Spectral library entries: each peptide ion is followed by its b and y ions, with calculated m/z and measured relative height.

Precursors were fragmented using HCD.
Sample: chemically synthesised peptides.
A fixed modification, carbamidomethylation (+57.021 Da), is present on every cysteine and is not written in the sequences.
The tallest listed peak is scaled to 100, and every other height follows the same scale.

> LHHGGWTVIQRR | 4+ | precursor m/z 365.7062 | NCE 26
175.119,"8" [y1]
194.608,"6" [b3^2]
223.119,"2" [b4^2]
251.150,"10" [b2]
251.630,"6" [b5^2]
258.164,"1" [y6^3]
286.685,"13" [y4^2]
320.191,"3" [y7^3]
331.220,"1" [y2]
336.219,"26" [y5^2]
344.669,"7" [b6^2]
386.743,"98" [y6^2]
388.209,"6" [b3]
395.193,"3" [b7^2]
403.892,"41" [y10^3]
449.578,"100" [y11^3]
459.279,"1" [y3]
479.783,"21" [y7^2]
502.252,"7" [b5]
508.293,"13" [y8^2]
536.804,"52" [y9^2]
572.363,"3" [y4]
605.334,"32" [y10^2]
688.331,"3" [b6]

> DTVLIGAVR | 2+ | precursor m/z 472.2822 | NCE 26
175.119,"3" [y1]
217.082,"23" [b2]
258.169,"1" [y5^2]
274.187,"2" [y2]
314.711,"2" [y6^2]
316.150,"42" [b3]
345.224,"6" [y3]
364.245,"5" [y7^2]
402.246,"98" [y4]
414.769,"1" [y8^2]
429.234,"36" [b4]
515.330,"100" [y5]
542.318,"5" [b5]
599.340,"1" [b6]
628.414,"94" [y6]
670.377,"1" [b7]
727.482,"28" [y7]

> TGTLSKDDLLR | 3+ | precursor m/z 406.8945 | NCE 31
159.076,"61" [b2]
175.119,"37" [y1]
260.124,"11" [b3]
288.203,"35" [y2]
352.185,"27" [b7^2]
380.222,"25" [y6^2]
401.287,"50" [y3]
423.738,"93" [y7^2]
480.280,"63" [y8^2]
516.314,"46" [y4]
530.803,"49" [y9^2]
559.314,"86" [y10^2]
631.341,"100" [y5]
759.436,"39" [y6]
846.468,"91" [y7]
959.552,"8" [y8]

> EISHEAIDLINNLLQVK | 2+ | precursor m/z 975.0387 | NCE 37
147.113,"46" [y1]
243.134,"11" [b2]
246.181,"66" [y2]
330.166,"2" [b3]
374.240,"50" [y3]
448.211,"9" [b8^2]
467.225,"67" [b4]
487.324,"67" [y4]
504.753,"18" [b9^2]
561.295,"8" [b10^2]
596.267,"91" [b5]
600.408,"20" [y5]
618.317,"8" [b11^2]
667.305,"100" [b6]
675.338,"24" [b12^2]
714.451,"17" [y6]
731.880,"14" [b13^2]
780.389,"43" [b7]
810.459,"2" [y14^2]
828.494,"33" [y7]
895.416,"87" [b8]
941.578,"12" [y8]
1008.500,"93" [b9]
1054.662,"15" [y9]
1121.584,"36" [b10]
1169.689,"19" [y10]
1235.627,"13" [b11]
1282.773,"11" [y11]
1349.670,"13" [b12]
1353.810,"15" [y12]
1462.754,"8" [b13]
1482.853,"7" [y13]
1575.838,"2" [b14]
1619.911,"1" [y14]

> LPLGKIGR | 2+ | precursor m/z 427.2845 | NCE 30
175.119,"1" [y1]
211.144,"17" [b2]
232.140,"2" [y2]
237.163,"1" [y4^2]
265.674,"2" [y5^2]
322.216,"9" [y6^2]
324.228,"1" [b3]
345.224,"5" [y3]
370.742,"100" [y7^2]
381.250,"1" [b4]
473.319,"4" [y4]
509.345,"1" [b5]
530.341,"45" [y5]
643.425,"36" [y6]
740.478,"15" [y7]

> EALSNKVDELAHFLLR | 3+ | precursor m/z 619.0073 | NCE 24
175.119,"13" [y1]
201.087,"48" [b2]
288.203,"5" [y2]
314.171,"12" [b3]
343.211,"67" [y5^2]
378.729,"25" [y6^2]
401.203,"4" [b4]
401.287,"21" [y3]
429.222,"1" [b8^2]
435.271,"25" [y7^2]
493.743,"8" [b9^2]
499.793,"42" [y8^2]
515.246,"2" [b5]
548.355,"57" [y4]
550.285,"9" [b10^2]
557.306,"14" [y9^2]
585.804,"6" [b11^2]
606.840,"30" [y10^2]
643.341,"2" [b6]
654.333,"37" [b12^2]
670.888,"22" [y11^2]
685.414,"58" [y5]
727.909,"26" [y12^2]
742.409,"2" [b7]
756.452,"26" [y6]
771.425,"100" [y13^2]
784.409,"5" [b14^2]
827.967,"50" [y14^2]
840.951,"4" [b15^2]
857.436,"17" [b8]
863.486,"5" [y15^2]
869.536,"4" [y7]
986.479,"17" [b9]
998.578,"1" [y8]
1099.563,"5" [b10]
1113.605,"3" [y9]
1170.600,"12" [b11]
1212.674,"3" [y10]

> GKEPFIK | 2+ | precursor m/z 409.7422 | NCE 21
147.113,"39" [y1]
186.124,"83" [b2]
260.197,"15" [y2]
315.166,"43" [b3]
381.231,"18" [y6^2]
407.265,"7" [y3]
412.219,"2" [b4]
504.318,"98" [y4]
559.287,"12" [b5]
633.361,"100" [y5]
672.372,"33" [b6]

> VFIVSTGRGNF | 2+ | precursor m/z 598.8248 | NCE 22
166.086,"6" [y1]
247.144,"76" [b2]
337.151,"1" [y3]
360.228,"55" [b3]
419.214,"4" [y8^2]
459.297,"15" [b4]
475.756,"15" [y9^2]
493.252,"2" [y4]
516.285,"7" [b10^2]
546.329,"7" [b5]
549.291,"5" [y10^2]
550.273,"15" [y5]
651.321,"34" [y6]
738.353,"100" [y7]
837.421,"77" [y8]
860.499,"4" [b8]
950.505,"56" [y9]
1031.563,"3" [b10]
1097.574,"5" [y10]

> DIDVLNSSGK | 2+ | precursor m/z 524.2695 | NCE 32
147.113,"2" [y1]
204.134,"4" [y2]
229.118,"32" [b2]
291.166,"8" [y3]
303.166,"1" [y6^2]
344.145,"37" [b3]
352.701,"1" [y7^2]
378.198,"13" [y4]
443.214,"4" [b4]
492.241,"25" [y5]
556.298,"1" [b5]
605.325,"49" [y6]
704.394,"22" [y7]
819.421,"100" [y8]
932.505,"1" [y9]

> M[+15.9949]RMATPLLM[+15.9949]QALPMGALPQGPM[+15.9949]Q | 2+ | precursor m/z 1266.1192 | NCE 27
147.076,"2" [y1]
391.165,"13" [y3]
448.186,"19" [y4]
506.221,"2" [b4]
576.245,"2" [y5]
607.269,"8" [b5]
673.297,"100" [y6]
695.356,"2" [b12^2]
786.381,"8" [y7]
817.406,"3" [b7]
873.432,"2" [b16^2]
914.440,"4" [y9]
929.974,"2" [b17^2]
930.490,"5" [b8]
1077.525,"3" [b9]
1142.533,"31" [y11]
1193.085,"4" [b22^2]
1255.617,"4" [y12]
1276.621,"3" [b11]
1389.705,"26" [b12]
1617.798,"3" [b14]
1745.857,"5" [b16]
1858.941,"31" [b17]